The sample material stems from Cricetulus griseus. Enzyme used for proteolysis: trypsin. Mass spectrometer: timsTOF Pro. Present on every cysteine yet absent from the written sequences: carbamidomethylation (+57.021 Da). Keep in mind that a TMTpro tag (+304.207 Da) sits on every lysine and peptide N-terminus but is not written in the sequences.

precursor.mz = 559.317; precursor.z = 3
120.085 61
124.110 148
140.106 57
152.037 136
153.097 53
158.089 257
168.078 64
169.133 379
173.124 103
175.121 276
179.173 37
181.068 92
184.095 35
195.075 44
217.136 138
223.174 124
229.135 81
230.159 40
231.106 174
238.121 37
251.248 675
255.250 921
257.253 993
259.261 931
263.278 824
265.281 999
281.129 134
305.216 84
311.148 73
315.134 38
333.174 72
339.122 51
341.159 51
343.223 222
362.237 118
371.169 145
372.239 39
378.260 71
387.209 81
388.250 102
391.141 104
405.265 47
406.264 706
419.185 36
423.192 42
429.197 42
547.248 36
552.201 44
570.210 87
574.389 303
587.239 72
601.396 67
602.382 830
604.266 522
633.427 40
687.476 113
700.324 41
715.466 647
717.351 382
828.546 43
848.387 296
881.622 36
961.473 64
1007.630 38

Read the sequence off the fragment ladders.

The neutral mass of the precursor (m/z 559.317, 3+) is 1674.929 Da.

Beginning at water plus a proton (19.018), read the y ions from the C-terminus:
y1 175.121: +156.103 = R
y3 419.185: +244.064 = a gap consistent with D + E
y4 547.248: +128.063 = Q
y5 604.266: +57.018 = G
y6 717.351: +113.085 = L/I
y7 848.387: +131.036 = M
y8 961.473: +113.086 = L/I
Between the last y ion and the whole peptide (MH+): 714.46 = a stretch of undetermined residues

The b ladder begins at 1.007 (a proton) and is read from the N-terminus:
b1 406.264: +405.257 = T with the terminal +304.21
b3 602.382: +196.118 = a gap consistent with P + V
b4 715.466: +113.084 = L/I
b5 828.546: +113.080 = L/I

These singly charged ions give only part of the sequence: T[gap 196.118]LLMLGQ[gap 244.064]R. L is written for L/I.

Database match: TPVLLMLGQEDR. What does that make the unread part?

196.118 = PV (calculated 196.121)
244.064 = ED (calculated 244.070)
The whole peptide comes to 1674.930 Da, against 1674.929 measured.

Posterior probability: 99%
Fragment ions: 175.121 (y1), 305.216 (intact tag), 378.260 (a1), 406.264 (b1), 419.185 (y3), 547.248 (y4), 574.389 (a3), 587.239 (y5-NH3), 602.382 (b3), 604.266 (y5), 687.476 (a4), 700.324 (y6-NH3), 715.466 (b4), 717.351 (y6), 828.546 (b5), 848.387 (y7), 961.473 (y8)